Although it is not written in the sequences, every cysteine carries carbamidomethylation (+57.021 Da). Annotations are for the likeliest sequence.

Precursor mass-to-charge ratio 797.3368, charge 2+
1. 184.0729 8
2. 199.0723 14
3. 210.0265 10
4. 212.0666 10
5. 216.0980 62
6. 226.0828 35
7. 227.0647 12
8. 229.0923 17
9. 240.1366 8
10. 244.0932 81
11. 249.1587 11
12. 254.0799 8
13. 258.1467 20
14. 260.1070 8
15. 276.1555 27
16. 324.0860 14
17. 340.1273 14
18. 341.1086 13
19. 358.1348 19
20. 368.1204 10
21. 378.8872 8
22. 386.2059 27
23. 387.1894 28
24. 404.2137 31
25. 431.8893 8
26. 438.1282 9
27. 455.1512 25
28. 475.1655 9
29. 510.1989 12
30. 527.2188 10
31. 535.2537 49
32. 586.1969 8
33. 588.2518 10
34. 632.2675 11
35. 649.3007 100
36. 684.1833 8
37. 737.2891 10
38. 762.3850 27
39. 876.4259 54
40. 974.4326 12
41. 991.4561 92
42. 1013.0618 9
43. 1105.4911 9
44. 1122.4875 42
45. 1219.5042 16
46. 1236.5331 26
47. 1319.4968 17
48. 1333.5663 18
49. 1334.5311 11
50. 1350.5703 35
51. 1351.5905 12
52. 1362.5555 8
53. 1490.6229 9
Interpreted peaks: 276.1555 [y2], 404.2137 [y3], 535.2537 [y4], 649.3007 [y5], 762.3850 [y6], 876.4259 [y7], 991.4561 [y8], 1122.4875 [y9], 1236.5331 [y10], 1350.5703 [y11], 244.0932 [b2], 358.1348 [b3], 258.1467 [y2-H2O], 386.2059 [y3-H2O], 387.1894 [y3-NH3], 632.2675 [y5-NH3], 974.4326 [y8-NH3], 1219.5042 [y10-NH3], 1333.5663 [y11-NH3], 226.0828 [b2-H2O], 227.0647 [b2-NH3], 340.1273 [b3-H2O], 341.1086 [b3-NH3], 455.1512 [b4-NH3], 586.1969 [b5-NH3], 216.0980 [a2], 229.0923 [internal NN], 260.1070 [internal MQ]
Proposed peptide: NENNMDNINMQEK
Confidence: 99%
Modifications: none
Formula: C61H100N20O26S2
Theoretical neutral mass: 1592.6559 Da
Intensity explained: 78%
Bond coverage: 10 of 12
Cleavage: one end was not made by the enzyme
Order not shown by the fragments: N1-E2, E12-K13

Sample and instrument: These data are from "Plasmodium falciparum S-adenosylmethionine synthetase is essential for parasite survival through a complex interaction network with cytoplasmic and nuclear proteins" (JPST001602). Recorded for this sample: organism: Plasmodium falciparum; strain: NF54; extract: streptavidin pull-down of biotinylated proteins; method: nanoLC-MS/MS Orbitrap Exploris 480 DDA positive mode. Digestion enzyme: trypsin. MS/MS fragmentation: HCD.